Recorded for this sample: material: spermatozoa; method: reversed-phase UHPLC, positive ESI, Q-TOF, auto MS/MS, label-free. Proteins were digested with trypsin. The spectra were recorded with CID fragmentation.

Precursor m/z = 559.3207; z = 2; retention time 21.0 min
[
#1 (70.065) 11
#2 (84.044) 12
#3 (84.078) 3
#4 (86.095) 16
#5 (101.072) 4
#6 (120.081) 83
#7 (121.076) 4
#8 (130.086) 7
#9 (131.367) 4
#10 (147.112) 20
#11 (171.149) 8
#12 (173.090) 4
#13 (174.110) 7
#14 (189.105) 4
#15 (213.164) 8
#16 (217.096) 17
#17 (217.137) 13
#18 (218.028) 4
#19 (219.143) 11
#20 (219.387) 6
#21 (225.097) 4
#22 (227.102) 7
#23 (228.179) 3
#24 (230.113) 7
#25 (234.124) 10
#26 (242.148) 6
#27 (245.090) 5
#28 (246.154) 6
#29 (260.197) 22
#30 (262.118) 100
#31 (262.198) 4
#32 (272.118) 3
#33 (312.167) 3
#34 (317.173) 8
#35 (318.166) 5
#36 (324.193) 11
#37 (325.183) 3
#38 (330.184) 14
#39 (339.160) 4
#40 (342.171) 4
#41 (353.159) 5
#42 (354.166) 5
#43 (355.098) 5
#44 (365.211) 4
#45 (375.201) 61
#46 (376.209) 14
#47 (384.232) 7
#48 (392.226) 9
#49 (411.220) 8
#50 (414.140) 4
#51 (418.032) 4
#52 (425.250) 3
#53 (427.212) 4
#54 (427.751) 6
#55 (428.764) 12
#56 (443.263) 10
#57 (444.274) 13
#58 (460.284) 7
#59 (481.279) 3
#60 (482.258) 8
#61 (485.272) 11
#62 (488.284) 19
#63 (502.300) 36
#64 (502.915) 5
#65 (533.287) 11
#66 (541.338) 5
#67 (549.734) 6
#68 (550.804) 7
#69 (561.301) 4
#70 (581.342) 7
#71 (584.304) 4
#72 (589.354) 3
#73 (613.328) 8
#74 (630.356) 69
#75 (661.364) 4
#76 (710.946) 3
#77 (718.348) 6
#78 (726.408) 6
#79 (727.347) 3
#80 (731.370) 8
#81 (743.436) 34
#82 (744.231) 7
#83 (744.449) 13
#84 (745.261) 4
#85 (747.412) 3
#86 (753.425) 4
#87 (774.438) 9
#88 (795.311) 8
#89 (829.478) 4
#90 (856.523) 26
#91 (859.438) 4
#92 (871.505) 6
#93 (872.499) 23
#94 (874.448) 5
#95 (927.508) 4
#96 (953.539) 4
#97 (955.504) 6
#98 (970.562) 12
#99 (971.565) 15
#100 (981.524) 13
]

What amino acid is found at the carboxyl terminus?
The residue is lysine (K).

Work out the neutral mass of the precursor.
The m/z less the proton mass (1.00728), all multiplied by 2, is 1116.627 Da.

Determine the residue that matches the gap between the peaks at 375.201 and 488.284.
The separation is 113.083, consistent with leucine or isoleucine (L/I) at residue mass 113.084.

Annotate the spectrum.
b2 (262.118), imm. F (120.081), y5 (630.356), b3 (375.201), y4 (502.300), y6 (743.436), y7 (856.523), y2 (260.197), y1 (147.112), b4 (488.284), imm. L/I (86.095), y8 isotope (971.565), y8 (970.562), y7^2+ (428.764), imm. Q-17 (84.044), y4-17 (485.272), a2 (234.124), y5-17 (613.328), parent-17^2+ (550.804), y1-17 (130.086), y6-17 (726.408), LQ internal (242.148), b2-17 (245.090)

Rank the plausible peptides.
FNLLQNQLK
Certainty: 99%
Close rivals: none found

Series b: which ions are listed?
b2, b3 and b4.

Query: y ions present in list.
y1, y2, y4, y5, y6, y7 and y8.